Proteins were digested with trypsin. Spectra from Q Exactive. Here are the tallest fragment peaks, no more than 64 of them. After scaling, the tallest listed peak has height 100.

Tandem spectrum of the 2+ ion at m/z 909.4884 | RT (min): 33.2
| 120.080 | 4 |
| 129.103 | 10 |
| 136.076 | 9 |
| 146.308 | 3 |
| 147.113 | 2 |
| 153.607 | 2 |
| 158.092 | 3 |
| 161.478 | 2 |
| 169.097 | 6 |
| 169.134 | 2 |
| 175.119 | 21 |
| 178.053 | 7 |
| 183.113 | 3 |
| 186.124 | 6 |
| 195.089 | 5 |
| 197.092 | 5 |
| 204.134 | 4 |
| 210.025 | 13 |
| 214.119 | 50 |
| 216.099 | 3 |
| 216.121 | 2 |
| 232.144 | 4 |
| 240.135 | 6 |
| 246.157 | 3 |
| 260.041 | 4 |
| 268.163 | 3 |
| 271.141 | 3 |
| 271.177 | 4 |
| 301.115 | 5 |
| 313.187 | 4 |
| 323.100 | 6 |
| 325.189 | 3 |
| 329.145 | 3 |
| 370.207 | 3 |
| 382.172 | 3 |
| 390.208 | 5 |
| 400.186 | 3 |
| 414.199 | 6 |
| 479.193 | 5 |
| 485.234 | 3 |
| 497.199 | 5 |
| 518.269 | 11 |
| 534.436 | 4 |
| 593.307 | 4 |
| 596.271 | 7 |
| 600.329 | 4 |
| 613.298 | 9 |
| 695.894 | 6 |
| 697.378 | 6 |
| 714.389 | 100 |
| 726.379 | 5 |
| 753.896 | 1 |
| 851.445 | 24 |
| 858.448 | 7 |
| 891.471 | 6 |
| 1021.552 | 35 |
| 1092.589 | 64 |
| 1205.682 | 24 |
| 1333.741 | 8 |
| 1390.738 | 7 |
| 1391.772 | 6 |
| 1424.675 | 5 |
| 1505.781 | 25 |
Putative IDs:
  VNVN[Deamidated]GGAIAIGHPVGASGAR, probability 99%
Elemental formula: C77H128N26O25
Precursor mass error: +4.3 ppm
Bond coverage: 13 of 19
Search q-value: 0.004
Measured neutral mass: 1816.962 Da
Residues the ladder does not order: V1-N2, G6-A7, I10-G11, P13-V14, G15-A16, S17-G18
Assignments:
158.092 y1-17
175.119 y1
186.124 a2
195.089 GH internal
197.092 b2-17
214.119 b2
216.099 GAS internal
246.157 y2
301.115 N[Deamidated]GGA internal
313.187 b3
325.189 PVGA internal
329.145 NVN[Deamidated] internal
390.208 y4
485.234 b5
518.269 y6
596.271 b7-17
613.298 b7
714.389 y8
726.379 b8
851.445 y9
1021.552 y11
1092.589 y12
1205.682 y13
1333.741 y15
1390.738 y16
1505.781 y17